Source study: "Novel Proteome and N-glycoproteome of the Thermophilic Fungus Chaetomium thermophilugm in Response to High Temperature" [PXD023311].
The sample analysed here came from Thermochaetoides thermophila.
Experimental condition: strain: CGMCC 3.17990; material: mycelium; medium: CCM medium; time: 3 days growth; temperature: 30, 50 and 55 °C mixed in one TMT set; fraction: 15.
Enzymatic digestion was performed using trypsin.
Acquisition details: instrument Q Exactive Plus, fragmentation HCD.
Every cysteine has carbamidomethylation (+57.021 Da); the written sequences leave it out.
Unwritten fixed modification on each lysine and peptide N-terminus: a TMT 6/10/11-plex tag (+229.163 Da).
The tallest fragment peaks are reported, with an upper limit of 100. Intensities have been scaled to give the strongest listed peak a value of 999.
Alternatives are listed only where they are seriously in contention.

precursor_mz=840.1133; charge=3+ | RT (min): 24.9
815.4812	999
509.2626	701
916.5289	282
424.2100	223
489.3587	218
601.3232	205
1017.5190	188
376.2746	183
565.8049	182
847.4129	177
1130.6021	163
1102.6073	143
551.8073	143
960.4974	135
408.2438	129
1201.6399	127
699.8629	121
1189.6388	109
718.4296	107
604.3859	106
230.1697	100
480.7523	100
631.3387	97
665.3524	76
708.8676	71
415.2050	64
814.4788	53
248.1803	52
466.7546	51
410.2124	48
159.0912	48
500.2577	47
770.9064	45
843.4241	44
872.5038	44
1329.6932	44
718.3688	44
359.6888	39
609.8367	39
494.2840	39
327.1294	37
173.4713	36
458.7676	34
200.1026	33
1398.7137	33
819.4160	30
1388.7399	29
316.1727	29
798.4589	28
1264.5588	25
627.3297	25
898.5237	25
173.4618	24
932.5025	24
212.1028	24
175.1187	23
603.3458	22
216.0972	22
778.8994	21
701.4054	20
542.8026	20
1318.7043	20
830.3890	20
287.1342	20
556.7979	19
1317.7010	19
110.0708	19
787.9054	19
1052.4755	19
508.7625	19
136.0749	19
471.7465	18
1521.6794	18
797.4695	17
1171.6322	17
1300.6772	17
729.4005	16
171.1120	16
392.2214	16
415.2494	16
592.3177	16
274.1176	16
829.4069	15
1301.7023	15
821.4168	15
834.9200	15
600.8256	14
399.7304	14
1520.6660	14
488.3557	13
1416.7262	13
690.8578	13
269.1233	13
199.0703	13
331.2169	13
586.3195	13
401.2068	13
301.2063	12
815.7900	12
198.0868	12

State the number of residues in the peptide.
18 residues in total.

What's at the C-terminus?
That is lysine (K).

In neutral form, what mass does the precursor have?
2517.318 Da. Working: subtract the proton mass 1.00728 from the m/z, then multiply by 3.

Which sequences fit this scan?
TYHSEIGIAQSWTPNDLK - 0.99

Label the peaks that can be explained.
815.4812 is y5; 509.2626 is b7²⁺; 916.5289 is y6; 424.2100 is b5²⁺; 489.3587 is y2; 601.3232 is b9²⁺; 1017.5190 is b7; 376.2746 is y1; 565.8049 is b8²⁺; 847.4129 is b5; 1130.6021 is b8; 1102.6073 is y7; 551.8073 is y7²⁺; 960.4974 is b6; 408.2438 is y5²⁺; 1201.6399 is b9; 699.8629 is b11-H2O²⁺; 1189.6388 is y8; 718.4296 is y4; 604.3859 is y3; 230.1697 is whole tag; 480.7523 is b6²⁺; 631.3387 is b3; 665.3524 is b10²⁺; 708.8676 is b11²⁺; 415.2050 is b5-H2O²⁺; 159.0912 is imm W; 500.2577 is b7-H2O²⁺; 843.4241 is b13-H2O²⁺; 1329.6932 is b10; 718.3688 is b4; 359.6888 is b4²⁺; 494.2840 is b2; 327.1294 is int PND; 458.7676 is y6²⁺; 200.1026 is int AQ; 1398.7137 is b11-H2O; 819.4160 is a5; 1388.7399 is y10; 316.1727 is b3²⁺; 798.4589 is y5-NH3; 898.5237 is y6-H2O; 932.5025 is a6; 212.1028 is int PN; 603.3458 is a3; 216.0972 is int QS; 701.4054 is y4-NH3; 542.8026 is y7-H2O²⁺; 1318.7043 is y9 M+1; 287.1342 is int AQS; 556.7979 is b8-H2O²⁺; 1317.7010 is y9; 110.0708 is imm H; 136.0749 is imm Y; 471.7465 is b6-H2O²⁺; 797.4695 is y5-H2O; 1171.6322 is y8-H2O; 1300.6772 is y9-NH3; 171.1120 is int IG; 592.3177 is b9-H2O²⁺; 274.1176 is int SW; 829.4069 is b5-H2O; 1301.7023 is a10; 399.7304 is y5-NH3²⁺; 1416.7262 is b11; 269.1233 is int AQS-H2O; 331.2169 is b1; 586.3195 is y8-H2O²⁺; 198.0868 is int QS-H2O